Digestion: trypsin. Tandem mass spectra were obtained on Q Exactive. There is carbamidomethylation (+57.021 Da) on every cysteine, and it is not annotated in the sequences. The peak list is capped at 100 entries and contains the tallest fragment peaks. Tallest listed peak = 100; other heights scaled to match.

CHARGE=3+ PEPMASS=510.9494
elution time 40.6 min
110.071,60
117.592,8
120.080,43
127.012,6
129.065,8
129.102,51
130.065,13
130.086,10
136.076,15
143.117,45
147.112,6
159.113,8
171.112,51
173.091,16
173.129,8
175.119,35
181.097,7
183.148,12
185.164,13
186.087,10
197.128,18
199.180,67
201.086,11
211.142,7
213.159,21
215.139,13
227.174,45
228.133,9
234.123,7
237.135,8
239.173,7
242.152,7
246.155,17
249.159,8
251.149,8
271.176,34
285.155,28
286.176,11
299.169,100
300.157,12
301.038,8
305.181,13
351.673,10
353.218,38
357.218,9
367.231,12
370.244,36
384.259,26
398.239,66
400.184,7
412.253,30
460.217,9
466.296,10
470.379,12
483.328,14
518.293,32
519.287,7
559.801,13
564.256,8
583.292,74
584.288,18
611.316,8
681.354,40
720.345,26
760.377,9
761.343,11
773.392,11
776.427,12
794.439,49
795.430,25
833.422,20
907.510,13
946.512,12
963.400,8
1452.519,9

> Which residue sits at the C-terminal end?
R, that is, arginine.

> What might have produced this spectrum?
VAEITALLHPHSSR
ID confidence: 0.99

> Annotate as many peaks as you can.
{"immonium H": 110.071, "a2": 143.117, "b2": 171.112, "y1": 175.119, "internal ITA": 286.176, "b3": 300.157, "y6-H2O++": 351.673, "y10++": 559.801, "y5": 583.292, "y6": 720.345, "y7": 833.422, "y8": 946.512}